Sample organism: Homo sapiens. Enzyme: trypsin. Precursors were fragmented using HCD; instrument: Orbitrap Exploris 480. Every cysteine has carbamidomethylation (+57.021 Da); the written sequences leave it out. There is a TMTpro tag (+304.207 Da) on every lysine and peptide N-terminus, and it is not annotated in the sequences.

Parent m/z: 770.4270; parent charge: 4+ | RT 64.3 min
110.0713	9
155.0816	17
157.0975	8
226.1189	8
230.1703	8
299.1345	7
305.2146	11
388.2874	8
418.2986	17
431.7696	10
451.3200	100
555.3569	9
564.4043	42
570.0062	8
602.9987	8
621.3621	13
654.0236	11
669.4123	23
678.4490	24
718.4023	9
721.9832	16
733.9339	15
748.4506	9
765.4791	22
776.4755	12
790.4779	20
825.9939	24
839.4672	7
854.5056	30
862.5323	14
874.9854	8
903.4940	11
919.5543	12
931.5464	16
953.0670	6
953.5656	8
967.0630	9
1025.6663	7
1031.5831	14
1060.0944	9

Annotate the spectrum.
155.08 is int(GP) | 226.12 is int(AGP) | 299.13 is int(PSN) | 305.21 is cleaved tag | 431.77 is y5 2+ | 451.32 is y1 | 555.36 is b4-H3PO4 2+ | 564.40 is y2 | 654.02 is b12 3+ | 669.41 is b6-H3PO4 2+ | 678.45 is y3 | 718.40 is b6 2+ | 733.93 is b7-H3PO4 2+ | 748.45 is y4-NH3 | 765.48 is y4 | 790.48 is b8-H3PO4 2+ | 825.99 is b9-H3PO4 2+ | 839.47 is b8 2+ | 854.51 is b10-H3PO4 2+ | 862.53 is y5 | 874.99 is b9 2+ | 903.49 is b10 2+ | 919.55 is y6 | 931.55 is b12-H3PO4 2+ | 967.06 is b13-H3PO4 2+ | 1060.09 is b15-H3PO4 2+

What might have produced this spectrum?
- RKFS(ph)LDELAGPGAEGPSNLK (high)

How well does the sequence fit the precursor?
Taking 770.4256 as the calculated m/z, the error equals +1.8 ppm.

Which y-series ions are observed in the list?
y1, y2, y3, y4, y5 and y6.

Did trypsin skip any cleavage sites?
Yes, 2: after R1 and K2.